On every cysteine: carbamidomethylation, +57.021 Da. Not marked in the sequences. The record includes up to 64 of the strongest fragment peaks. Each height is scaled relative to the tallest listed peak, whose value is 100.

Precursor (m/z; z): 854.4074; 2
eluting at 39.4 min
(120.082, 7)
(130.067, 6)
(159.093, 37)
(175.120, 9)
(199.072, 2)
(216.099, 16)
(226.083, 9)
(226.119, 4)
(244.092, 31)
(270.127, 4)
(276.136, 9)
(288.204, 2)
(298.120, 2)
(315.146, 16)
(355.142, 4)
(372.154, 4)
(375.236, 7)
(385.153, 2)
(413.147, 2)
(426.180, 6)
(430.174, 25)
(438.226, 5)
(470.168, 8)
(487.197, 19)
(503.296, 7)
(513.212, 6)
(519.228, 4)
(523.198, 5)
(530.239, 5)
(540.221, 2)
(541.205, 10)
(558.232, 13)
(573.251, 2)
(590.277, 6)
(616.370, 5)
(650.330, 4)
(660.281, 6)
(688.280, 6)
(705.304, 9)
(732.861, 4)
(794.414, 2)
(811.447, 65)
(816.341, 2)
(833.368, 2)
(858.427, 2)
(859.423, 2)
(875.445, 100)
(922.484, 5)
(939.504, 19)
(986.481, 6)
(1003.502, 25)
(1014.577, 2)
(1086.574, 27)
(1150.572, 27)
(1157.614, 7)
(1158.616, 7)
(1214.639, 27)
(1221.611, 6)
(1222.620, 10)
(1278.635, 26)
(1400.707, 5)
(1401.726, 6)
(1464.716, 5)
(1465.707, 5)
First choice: NEWGAFQPQM(ox)QSLR
Probability correct: 99%
Formula: C74H110N22O23S | Calculated mass: 1706.7835 Da | Precursor mass error: +9.8 ppm | Matched intensity: 87% | Cleavages seen: 11 of 13 | From protein: Beta-crystallin B1 (CRYBB1, P53674) | Species: Homo sapiens | Order not shown by the fragments: N1-E2, P8-Q9
Assigned peaks:
120.082 imm F
159.093 imm W
175.120 y1
216.099 a2
226.083 b2-H2O
226.119 int(QP)
244.092 b2
276.136 int(FQ)
288.204 y2
315.146 int(WGA)
375.236 y3
413.147 b3-NH3
430.174 b3
438.226 y7(2+)
470.168 b4-NH3
487.197 b4
503.296 y4
530.239 a5
540.221 b5-H2O
541.205 b5-NH3
558.232 b5
650.330 y5
688.280 b6-NH3
705.304 b6
732.861 y12(2+)
811.447 y7-CH4SO
816.341 b7-NH3
833.368 b7
858.427 y7-NH3
875.445 y7
939.504 y8-CH4SO
986.481 y8-NH3
1003.502 y8
1086.574 y9-CH4SO
1150.572 y9
1157.614 y10-CH4SO
1158.616 y10-CH4SO 13C
1214.639 y11-CH4SO
1221.611 y10
1278.635 y11
1400.707 y12-CH4SO
1464.716 y12
1465.707 y12 13C

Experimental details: Sample: Homo sapiens. Fragmentation | HCD.